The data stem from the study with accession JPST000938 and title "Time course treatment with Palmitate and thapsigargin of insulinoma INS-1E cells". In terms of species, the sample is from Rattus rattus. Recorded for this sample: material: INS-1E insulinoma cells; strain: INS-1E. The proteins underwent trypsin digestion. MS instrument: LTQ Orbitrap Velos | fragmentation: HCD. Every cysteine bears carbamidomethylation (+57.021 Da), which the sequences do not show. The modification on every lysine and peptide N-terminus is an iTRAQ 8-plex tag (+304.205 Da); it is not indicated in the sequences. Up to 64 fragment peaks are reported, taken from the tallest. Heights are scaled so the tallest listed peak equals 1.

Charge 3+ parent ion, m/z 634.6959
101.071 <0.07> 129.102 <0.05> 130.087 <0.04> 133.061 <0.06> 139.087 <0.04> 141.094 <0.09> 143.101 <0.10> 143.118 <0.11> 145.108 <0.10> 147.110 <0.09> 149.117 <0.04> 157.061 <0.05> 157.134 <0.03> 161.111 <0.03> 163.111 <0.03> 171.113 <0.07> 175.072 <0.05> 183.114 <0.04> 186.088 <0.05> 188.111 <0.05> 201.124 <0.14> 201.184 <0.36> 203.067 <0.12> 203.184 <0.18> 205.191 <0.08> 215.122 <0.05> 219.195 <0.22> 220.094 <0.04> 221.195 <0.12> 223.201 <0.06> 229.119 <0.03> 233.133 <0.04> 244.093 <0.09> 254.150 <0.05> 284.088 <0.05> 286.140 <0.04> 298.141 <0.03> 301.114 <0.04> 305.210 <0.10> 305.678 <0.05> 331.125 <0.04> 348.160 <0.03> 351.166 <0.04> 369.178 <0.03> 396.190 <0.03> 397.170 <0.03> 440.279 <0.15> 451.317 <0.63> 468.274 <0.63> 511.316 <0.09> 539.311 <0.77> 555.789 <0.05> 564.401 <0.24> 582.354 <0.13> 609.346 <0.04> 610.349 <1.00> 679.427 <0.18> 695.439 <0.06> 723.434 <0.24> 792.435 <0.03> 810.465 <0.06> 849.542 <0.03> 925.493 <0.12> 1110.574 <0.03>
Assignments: {"451.317": "y1 +K", "564.401": "y2 +I", "679.427": "y3 +D", "468.274": "b1 +Y", "539.311": "b2 +A", "610.349": "b3 +A", "723.434": "b4 +L", "810.465": "b5 +S", "925.493": "b6 +D", "1110.574": "b8 +QG", "440.279": "a1", "511.316": "a2", "582.354": "a3", "695.439": "a4", "143.118": "internal GL-28", "171.113": "internal GL", "175.072": "internal SD-28", "183.114": "internal LS-18", "186.088": "internal QG", "201.124": "internal LS", "203.067": "internal SD", "229.119": "internal LD", "244.093": "internal DQ", "286.140": "internal GLD", "301.114": "internal DQG", "331.125": "internal SDQ", "101.071": "imm. Q", "305.210": "tag ion"}
Proposed sequence: YAALSDQGLDIK
Estimated probability: 0.99
Mods: only the fixed ones
Formula: C71[13C]14H140N20[15N]2O26
Precursor error: -3.2 ppm
Share of listed intensity explained: 69%
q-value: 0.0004
Precursor neutral mass: 1901.066 Da
Order not shown by the fragments: Q7-G8